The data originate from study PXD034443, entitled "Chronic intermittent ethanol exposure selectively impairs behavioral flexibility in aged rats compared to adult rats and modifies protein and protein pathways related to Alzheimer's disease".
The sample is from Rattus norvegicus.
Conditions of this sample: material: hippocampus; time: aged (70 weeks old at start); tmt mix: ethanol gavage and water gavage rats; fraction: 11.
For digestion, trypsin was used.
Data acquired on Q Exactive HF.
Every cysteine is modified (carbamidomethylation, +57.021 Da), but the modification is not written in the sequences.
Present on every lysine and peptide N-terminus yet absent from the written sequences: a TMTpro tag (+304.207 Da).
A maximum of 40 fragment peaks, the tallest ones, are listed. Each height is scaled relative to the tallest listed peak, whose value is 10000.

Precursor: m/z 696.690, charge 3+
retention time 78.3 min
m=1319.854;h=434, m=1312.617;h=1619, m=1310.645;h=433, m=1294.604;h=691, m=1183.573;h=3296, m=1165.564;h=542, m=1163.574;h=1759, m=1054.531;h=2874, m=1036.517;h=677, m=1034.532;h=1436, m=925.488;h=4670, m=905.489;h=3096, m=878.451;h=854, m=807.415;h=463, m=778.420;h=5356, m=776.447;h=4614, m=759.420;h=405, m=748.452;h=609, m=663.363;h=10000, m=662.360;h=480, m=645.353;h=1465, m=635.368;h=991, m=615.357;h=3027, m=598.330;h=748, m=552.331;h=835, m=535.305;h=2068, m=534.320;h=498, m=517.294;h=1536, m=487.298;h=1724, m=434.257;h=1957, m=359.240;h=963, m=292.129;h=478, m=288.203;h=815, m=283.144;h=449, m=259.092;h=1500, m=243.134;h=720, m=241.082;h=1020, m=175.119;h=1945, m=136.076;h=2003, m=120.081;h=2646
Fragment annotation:
m/z 175.119: y_1 +R
m/z 288.203: y_2 +L
m/z 359.240: y_3 +A
m/z 487.298: y_4 +Q
m/z 615.357: y_5 +Q
m/z 778.420: y_6 +Y
m/z 925.488: y_7 +F
m/z 1054.531: y_8 +E
m/z 1183.573: y_9 +E
m/z 1312.617: y_10 +E
m/z 434.257: b_1 +E
m/z 535.305: b_2 +T
m/z 663.363: b_3 +Q
m/z 776.447: b_4 +L
m/z 905.489: b_5 +E
m/z 1034.532: b_6 +E
m/z 1163.574: b_7 +E
m/z 1310.645: b_8 +F
m/z 598.330: y_5-NH3
m/z 1036.517: y_8-H2O
m/z 1165.564: y_9-H2O
m/z 1294.604: y_10-H2O
m/z 517.294: b_2-H2O
m/z 645.353: b_3-H2O
m/z 759.420: b_4-NH3
m/z 635.368: a_3
m/z 748.452: a_4
m/z 241.082: EE-H2O internal
m/z 243.134: LE internal
m/z 259.092: EE internal
m/z 292.129: YQ internal
m/z 120.081: imm(F)
m/z 136.076: imm(Y)
Peptide candidates:
#1 ETQLEEEFYQQALR (99%)
Modified residues: only the fixed ones; Explained intensity: 94%; Bond coverage: 13 of 13; Taxon: Rattus norvegicus; Residues the ladder does not order: none